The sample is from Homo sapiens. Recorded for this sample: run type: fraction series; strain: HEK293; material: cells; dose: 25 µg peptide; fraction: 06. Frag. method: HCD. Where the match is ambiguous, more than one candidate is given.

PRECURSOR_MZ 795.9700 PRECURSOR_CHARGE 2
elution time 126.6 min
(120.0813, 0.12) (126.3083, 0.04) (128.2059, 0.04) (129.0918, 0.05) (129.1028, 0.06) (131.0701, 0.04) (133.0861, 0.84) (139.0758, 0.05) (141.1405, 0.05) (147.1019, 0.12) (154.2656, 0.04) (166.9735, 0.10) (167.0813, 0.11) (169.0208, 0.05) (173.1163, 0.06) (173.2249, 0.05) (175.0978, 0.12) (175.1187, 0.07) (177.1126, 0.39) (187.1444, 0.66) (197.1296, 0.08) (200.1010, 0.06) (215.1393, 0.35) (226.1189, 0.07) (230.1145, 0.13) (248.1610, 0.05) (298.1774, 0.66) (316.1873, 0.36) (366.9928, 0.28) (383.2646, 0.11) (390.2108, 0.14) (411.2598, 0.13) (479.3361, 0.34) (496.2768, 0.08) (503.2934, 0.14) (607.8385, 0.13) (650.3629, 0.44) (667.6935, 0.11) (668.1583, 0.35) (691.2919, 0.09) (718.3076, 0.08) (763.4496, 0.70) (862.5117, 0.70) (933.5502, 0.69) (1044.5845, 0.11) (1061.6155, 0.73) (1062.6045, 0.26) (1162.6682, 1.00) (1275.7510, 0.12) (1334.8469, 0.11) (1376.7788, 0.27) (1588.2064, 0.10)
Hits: {"TLTITQAVIFINTR": "75%", "TLTITQAVIFLNTR": "25%"}
The I/L forms fit the peaks equally well.
Precursor neutral mass: 1589.925 Da
Identified fragments under the best match:
imm(F) 120.0813
y_1 175.1187
a_2 187.1444
b_2-H2O 197.1296
b_2 215.1393
internal TQ 230.1145
b_3-H2O 298.1774
b_3 316.1873
y_3 390.2108
b_4-H2O 411.2598
y_4 503.2934
y_5 650.3629
y_6 763.4496
y_7 862.5117
y_8 933.5502
y_9-NH3 1044.5845
y_9 1061.6155
y_10 1162.6682
y_11 1275.7510
y_12 1376.7788